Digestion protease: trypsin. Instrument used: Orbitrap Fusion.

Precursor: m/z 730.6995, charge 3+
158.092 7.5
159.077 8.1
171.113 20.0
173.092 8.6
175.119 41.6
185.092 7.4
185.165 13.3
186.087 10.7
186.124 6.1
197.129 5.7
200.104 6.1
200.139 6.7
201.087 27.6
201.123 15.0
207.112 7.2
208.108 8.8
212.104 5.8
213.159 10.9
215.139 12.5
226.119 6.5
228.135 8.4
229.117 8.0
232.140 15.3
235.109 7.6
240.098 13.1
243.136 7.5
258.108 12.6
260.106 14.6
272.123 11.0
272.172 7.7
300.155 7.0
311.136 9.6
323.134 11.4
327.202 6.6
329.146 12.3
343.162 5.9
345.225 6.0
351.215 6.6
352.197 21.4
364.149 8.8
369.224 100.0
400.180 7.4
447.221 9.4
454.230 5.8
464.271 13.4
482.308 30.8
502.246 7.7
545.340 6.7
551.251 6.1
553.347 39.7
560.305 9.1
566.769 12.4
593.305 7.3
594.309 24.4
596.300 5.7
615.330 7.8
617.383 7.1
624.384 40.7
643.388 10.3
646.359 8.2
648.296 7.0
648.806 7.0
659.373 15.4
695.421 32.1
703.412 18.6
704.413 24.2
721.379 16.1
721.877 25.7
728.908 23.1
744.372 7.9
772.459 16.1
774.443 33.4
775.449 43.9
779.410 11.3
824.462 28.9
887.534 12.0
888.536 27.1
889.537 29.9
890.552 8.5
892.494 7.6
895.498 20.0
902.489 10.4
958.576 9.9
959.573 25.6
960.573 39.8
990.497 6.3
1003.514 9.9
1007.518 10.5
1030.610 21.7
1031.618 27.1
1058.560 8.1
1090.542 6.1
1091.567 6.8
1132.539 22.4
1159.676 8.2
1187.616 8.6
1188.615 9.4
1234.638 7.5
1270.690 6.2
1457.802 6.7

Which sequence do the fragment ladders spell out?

The precursor, m/z 730.6995 with charge state 3+, has neutral mass 2189.077 Da.

y ladder (C-terminus first), start = water + proton (19.018):
y1 175.119: +156.101 = R
y2 272.172: +97.053 = P
y3 369.224: +97.052 = P
y4 482.308: +113.084 = L/I
y5 553.347: +71.039 = A
y6 624.384: +71.037 = A
y7 695.421: +71.037 = A
y8 824.462: +129.041 = E
y9 895.498: +71.036 = A
y10 1058.560: +163.062 = Y
y11 1187.616: +129.056 = E
Remainder from the last y ion to MH+: 1002.47 = a stretch that the mass alone does not identify

b series read N-terminus first; origin at a proton (1.007):
b2 260.106: +259.099 = a gap (could be C(+57.02) + V, or M + Q, in either order)
b4 502.246: +242.140 = a gap (could be E + L/I, or K + N, in either order)
b5 615.330: +113.084 = L/I
b6 744.372: +129.042 = E
b? 1132.539: +388.167 = a stretch that the mass alone does not identify

From b 744.372, y 1187.616 and the neutral mass: 259.10 = a gap (could be C(+57.02) + V, or M + Q, in either order)

Putting the steps together: {259.099}{242.140}LE{259.10}EYAEAAALPPR. This is not a full sequence. L stands for leucine or isoleucine, which have the same mass.

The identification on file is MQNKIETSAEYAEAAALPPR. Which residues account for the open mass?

259.099: MQ, 259.099 by calculation
242.140: NK, 242.138 by calculation
259.10: TSA, 259.117 by calculation
Total: 2189.079 Da calculated, 2189.077 Da from the precursor.

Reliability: 99%
Ion assignments: 369.22 (y3), 175.12 (y1), 624.38 (y6), 553.35 (y5), 695.42 (y7), 482.31 (y4), 824.46 (y8), 594.31 (y11 2+), 1132.54 (b10), 352.20 (y3-NH3), 895.50 (y9), 260.11 (b2), 566.77 (b10 2+), 272.12 (int AEA), 1188.62 (y11 M+1), 364.15 (int AEY), 1187.62 (y11), 1058.56 (y10), 744.37 (b6), 615.33 (b5), 502.25 (b4), 272.17 (y2), 158.09 (y1-NH3), 648.30 (b11 2+), 351.22 (y3-H2O), 327.20 (int AAAL), 343.16 (int AEAA)